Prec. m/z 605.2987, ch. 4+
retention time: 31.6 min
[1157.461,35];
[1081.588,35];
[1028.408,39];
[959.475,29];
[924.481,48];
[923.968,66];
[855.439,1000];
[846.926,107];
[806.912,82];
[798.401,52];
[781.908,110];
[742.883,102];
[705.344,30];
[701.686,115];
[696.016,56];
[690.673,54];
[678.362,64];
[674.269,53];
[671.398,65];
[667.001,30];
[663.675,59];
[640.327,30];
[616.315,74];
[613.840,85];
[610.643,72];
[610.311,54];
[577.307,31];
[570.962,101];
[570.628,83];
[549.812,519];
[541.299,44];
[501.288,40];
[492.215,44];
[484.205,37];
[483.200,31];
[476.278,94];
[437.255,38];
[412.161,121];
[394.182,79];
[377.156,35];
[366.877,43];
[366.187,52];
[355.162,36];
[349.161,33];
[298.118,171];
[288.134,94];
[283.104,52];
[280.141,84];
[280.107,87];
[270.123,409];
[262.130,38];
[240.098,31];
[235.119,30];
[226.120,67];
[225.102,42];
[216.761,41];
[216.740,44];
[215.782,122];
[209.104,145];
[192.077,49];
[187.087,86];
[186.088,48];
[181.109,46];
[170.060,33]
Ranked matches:
* EWNAAHPQEEQPQGQPIRRF 0.99
PTMs: none; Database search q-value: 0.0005; Measured neutral mass: 2417.166 Da
Ion assignments: 437.255 [y(7)++], 501.288 [y(8)++], 549.812 [y(9)++], 366.877 [y(9)+++], 613.840 [y(10)++], 678.362 [y(11)++], 742.883 [y(12)++], 806.912 [y(13)++], 855.439 [y(14)++], 570.628 [y(14)+++], 923.968 [y(15)++], 616.315 [y(15)+++], 663.675 [y(17)+++], 701.686 [y(18)+++], 671.398 [y(5)-NH3], 1081.588 [y(9)-NH3], 541.299 [y(9)-NH3++], 798.401 [y(13)-NH3++], 846.926 [y(14)-NH3++], 298.118 [b(2)-H2O], 412.161 [b(3)-H2O], 483.200 [b(4)-H2O], 288.134 [a(2)], 181.109 [internal-AH-CO], 186.088 [internal-NA], 209.104 [internal-AH], 226.120 [internal-PQ], 235.119 [internal-HP], 280.141 [internal-AAH], 355.162 [internal-PQE], 394.182 [internal-NAAH], 484.205 [internal-PQEE], 570.962 [y(14)+++ isotope]

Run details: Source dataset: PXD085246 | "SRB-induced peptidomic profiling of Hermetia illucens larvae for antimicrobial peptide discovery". Sample source (organism): Hermetia illucens. The study looks for antimicrobial peptides that black soldier fly larvae make when challenged with the sulfate-reducing bacterium Desulfovibrio vulgaris. Fifth-instar larvae injected with D. vulgaris were compared with untreated control larvae by peptidomics, and upregulated peptides were screened as antimicrobial candidates. The sample: material: whole larvae; time: fifth-instar larvae, 24 h after challenge; treatment: untreated control; extract: 8 M urea lysate, ultrafiltration filtrate (peptides). The workflow contained no protease digestion step. Note that the data were acquired on Q Exactive HF-X with HCD fragmentation.